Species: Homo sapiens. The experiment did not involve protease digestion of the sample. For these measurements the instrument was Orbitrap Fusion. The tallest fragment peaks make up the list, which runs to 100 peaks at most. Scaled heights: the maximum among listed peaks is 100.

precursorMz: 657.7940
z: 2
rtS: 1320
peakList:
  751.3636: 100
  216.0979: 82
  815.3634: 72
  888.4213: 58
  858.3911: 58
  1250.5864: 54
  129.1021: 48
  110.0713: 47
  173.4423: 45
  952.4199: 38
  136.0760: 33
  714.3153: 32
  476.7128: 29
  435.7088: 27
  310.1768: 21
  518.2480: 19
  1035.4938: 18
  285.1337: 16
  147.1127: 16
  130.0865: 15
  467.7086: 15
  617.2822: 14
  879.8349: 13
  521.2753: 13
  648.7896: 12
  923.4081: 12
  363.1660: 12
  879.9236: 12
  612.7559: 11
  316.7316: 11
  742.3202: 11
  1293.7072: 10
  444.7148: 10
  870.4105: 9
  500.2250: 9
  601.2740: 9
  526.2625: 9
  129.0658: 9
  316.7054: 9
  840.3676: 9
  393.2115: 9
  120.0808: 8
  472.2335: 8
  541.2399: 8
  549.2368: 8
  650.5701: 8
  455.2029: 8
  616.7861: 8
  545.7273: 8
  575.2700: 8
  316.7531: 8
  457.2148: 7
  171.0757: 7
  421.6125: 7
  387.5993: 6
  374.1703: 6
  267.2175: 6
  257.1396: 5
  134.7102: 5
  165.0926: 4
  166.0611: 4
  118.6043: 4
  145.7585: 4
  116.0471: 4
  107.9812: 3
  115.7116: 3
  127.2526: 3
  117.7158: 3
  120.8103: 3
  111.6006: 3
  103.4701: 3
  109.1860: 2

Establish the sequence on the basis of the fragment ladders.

Precursor m/z = 657.7940, charge = 2+, neutral mass = 1313.573 Da.

y-ion series, C-terminus onward, starting at 19.018 (water plus a proton):
y1 147.1127: +128.0949 = K
y2 310.1768: +163.0641 = Y
y3 457.2148: +147.0380 = M(+15.99)
y5 714.3153: +257.1005 = a gap consistent with A + W, or E + Q
y6 815.3634: +101.0481 = T
y7 952.4199: +137.0565 = H
From the end of the y ladder to the whole peptide (MH+): 362.16 = residues left unassigned

b ions: N-terminus first, starting mass one proton (1.007):
b2 216.0979: +215.0906 = a gap consistent with N + T, or Q + S
b3 363.1660: +147.0681 = F
b4 500.2250: +137.0590 = H
b5 601.2740: +101.0490 = T

From these steps alone: [gap 215.0906]FHT[gap 257.1005]M(ox)YK.

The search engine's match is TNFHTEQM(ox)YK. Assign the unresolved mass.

215.0906 = TN (calculated 215.091)
257.1005 = EQ (calculated 257.101)
Total: 1313.571 Da calculated, 1313.573 Da from the precursor.

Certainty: 99%
Ion assignments: 147.1127 (y1), 310.1768 (y2), 457.2148 (y3), 714.3153 (y5), 815.3634 (y6), 952.4199 (y7), 476.7128 (y7^2+), 216.0979 (b2), 363.1660 (b3), 500.2250 (b4), 601.2740 (b5), 129.1021 (y1-H2O), 130.0865 (y1-NH3), 393.2115 (y3-CH4SO), 521.2753 (y4-CH4SO), 751.3636 (y6-CH4SO), 888.4213 (y7-CH4SO), 444.7148 (y7-CH4SO^2+), 467.7086 (y7-H2O^2+), 1035.4938 (y8-CH4SO), 541.2399 (y8-H2O^2+), 840.3676 (b7-H2O), 472.2335 (a4), 648.7896 (prec-H2O^2+), 257.1396 (int FH-CO), 285.1337 (int FH), 110.0713 (imm(H)), 120.0808 (imm(F)), 136.0760 (imm(Y))